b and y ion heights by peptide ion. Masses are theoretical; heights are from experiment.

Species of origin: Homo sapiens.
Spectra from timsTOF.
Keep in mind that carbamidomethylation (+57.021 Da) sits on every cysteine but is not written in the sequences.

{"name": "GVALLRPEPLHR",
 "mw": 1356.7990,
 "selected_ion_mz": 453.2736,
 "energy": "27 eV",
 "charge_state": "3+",
 "peak_mz": [601.36, 565.84, 261.66, 748.41, 522.31, 509.30, 452.76, 592.35, 467.28],
 "abundance": [100, 43, 31, 28, 23, 21, 18, 16, 2],
 "ion": ["y10^2", "y9^2", "y4^2", "y6", "y4", "y8^2", "y7^2", "b11^2", "b9^2"]}

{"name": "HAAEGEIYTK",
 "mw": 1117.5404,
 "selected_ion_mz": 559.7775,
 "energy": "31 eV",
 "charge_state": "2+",
 "peak_mz": [595.25, 910.45, 708.33, 871.39, 981.49, 411.22, 466.20, 524.31, 972.44, 280.14, 248.16, 839.41, 653.35, 409.18, 710.37],
 "abundance": [100, 92, 86, 63, 63, 60, 53, 47, 47, 45, 44, 38, 29, 15, 6],
 "ion": ["b6", "y8", "b7", "b8", "y9", "y3", "b5", "y4", "b9", "b3", "y2", "y7", "y5", "b4", "y6"]}

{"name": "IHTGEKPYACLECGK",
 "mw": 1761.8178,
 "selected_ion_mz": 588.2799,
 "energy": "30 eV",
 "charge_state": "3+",
 "peak_mz": [463.74, 677.81, 700.34, 493.21, 756.84, 766.32, 825.37, 549.24, 706.32, 1000.42, 606.29, 1097.48, 837.36, 666.36],
 "abundance": [100, 59, 50, 48, 43, 43, 42, 38, 36, 35, 34, 26, 23, 21],
 "ion": ["b8^2", "y11^2", "b12^2", "y4", "y13^2", "y6", "y14^2", "y9^2", "y12^2", "y8", "y5", "y9", "y7", "b6"]}

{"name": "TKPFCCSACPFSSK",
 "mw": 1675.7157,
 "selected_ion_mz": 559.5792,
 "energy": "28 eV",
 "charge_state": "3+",
 "peak_mz": [725.33, 522.22, 796.37, 565.30, 788.34, 321.18, 881.36, 952.40, 883.40, 724.29, 1112.43, 634.30, 1043.43],
 "abundance": [100, 72, 70, 69, 54, 52, 52, 46, 46, 31, 19, 7, 7],
 "ion": ["y6", "y9^2", "y7", "y5", "y13^2", "y3", "b7", "b8", "y8", "y12^2", "b9", "b5", "y9"]}

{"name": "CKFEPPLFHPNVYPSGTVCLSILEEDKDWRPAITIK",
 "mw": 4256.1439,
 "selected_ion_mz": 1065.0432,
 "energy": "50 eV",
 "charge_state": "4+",
 "peak_mz": [578.78, 815.40, 1019.50, 984.60, 1314.69, 1036.01, 642.42, 1253.61, 436.20, 798.52, 565.24, 1156.56],
 "abundance": [100, 99, 99, 94, 89, 88, 70, 68, 55, 55, 27, 9],
 "ion": ["b9^2", "b13^2", "b8", "y8", "y23^2", "b18^2", "y6", "b10", "b3", "y7", "b4", "b9"]}

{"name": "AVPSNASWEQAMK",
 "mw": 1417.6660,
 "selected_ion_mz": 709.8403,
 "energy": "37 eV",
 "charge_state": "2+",
 "peak_mz": [469.24, 349.19, 879.40, 950.44, 606.29, 813.39, 627.31, 540.28, 1272.57],
 "abundance": [100, 91, 69, 54, 46, 44, 29, 26, 6],
 "ion": ["b5", "y3", "y7", "y8", "y5", "b8", "b7", "b6", "b12"]}

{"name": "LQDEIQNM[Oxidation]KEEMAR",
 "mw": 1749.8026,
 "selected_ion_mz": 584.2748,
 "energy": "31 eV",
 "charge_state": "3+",
 "peak_mz": [755.34, 697.82, 1024.46, 576.76, 242.15, 506.24, 357.18, 763.38, 512.73, 635.28, 727.36],
 "abundance": [100, 93, 89, 81, 78, 78, 72, 72, 62, 62, 32],
 "ion": ["y12^2", "y11^2", "y8", "y9^2", "b2", "y4", "b3", "y6", "y8^2", "y5", "b6"]}

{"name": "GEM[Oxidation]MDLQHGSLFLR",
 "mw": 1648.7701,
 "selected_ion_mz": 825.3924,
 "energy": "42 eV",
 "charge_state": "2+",
 "peak_mz": [1070.61, 829.47, 692.41, 288.20, 1102.43, 693.26, 580.17, 548.36, 635.39, 957.53, 1185.64],
 "abundance": [100, 78, 77, 66, 54, 50, 46, 41, 38, 38, 12],
 "ion": ["y9", "y7", "y6", "y2", "b10", "b6", "b5", "y4", "y5", "y8", "y10"]}

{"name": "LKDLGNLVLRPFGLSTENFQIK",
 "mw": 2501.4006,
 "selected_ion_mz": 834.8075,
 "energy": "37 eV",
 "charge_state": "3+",
 "peak_mz": [768.91, 357.21, 470.30, 527.32, 874.99, 931.53, 988.55, 778.41, 1073.60, 1122.70, 649.37, 768.97, 1017.06, 853.51, 1131.12, 754.45, 641.36, 825.45, 879.46],
 "abundance": [100, 82, 77, 73, 71, 71, 65, 61, 56, 55, 54, 53, 53, 51, 50, 36, 33, 26, 23],
 "ion": ["y13^2", "b3", "b4", "b5", "y15^2", "y16^2", "y17^2", "y6", "y19^2", "b10", "y5", "b14^2", "y18^2", "b8", "y20^2", "b7", "b6", "y14^2", "y7"]}